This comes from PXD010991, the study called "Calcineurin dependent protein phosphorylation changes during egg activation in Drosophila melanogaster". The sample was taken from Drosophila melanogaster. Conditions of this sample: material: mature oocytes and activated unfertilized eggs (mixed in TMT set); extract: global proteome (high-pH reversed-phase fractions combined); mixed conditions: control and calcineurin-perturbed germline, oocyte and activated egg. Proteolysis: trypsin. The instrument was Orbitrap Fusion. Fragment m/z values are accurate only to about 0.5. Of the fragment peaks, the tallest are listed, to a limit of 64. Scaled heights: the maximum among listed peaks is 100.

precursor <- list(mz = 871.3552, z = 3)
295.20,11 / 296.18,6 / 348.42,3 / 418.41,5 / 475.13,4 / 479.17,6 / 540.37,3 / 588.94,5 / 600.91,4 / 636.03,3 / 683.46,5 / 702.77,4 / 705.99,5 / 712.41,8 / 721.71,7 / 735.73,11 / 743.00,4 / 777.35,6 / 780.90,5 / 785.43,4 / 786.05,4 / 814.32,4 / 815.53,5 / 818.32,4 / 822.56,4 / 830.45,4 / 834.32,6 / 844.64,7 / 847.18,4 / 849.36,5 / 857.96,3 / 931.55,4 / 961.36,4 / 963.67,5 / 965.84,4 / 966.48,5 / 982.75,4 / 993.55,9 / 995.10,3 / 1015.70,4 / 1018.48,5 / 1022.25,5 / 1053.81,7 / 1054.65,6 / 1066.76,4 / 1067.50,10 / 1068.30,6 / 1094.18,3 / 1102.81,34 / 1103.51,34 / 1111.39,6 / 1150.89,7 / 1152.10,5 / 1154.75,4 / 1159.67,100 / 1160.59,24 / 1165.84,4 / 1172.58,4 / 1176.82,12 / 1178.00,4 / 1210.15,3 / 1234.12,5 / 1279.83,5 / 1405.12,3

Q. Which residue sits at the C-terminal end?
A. Glutamate, i.e. E.

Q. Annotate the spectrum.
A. [(295.20, "y2 +FE"), (479.17, "y4 +AL"), (683.46, "y6 +GF"), (830.45, "y7 +M[Oxidation]"), (993.55, "b12(2+)"), (1067.50, "b13(2+) +F"), (1102.81, "b14(2+) +A"), (1159.67, "b15(2+) +L"), (785.43, "b9-H3PO4(2+)"), (1018.48, "b13-H3PO4(2+)")]

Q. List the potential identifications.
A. {"[TMT6plex]-K[TMT6plex]EES[Phospho]ES[Phospho]EDDDM[Oxidation]GFALFE": "99%"}

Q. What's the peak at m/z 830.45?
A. m/z 830.45 is due to y7, that is, the last 7 residues (MGFALFE), charge 1+.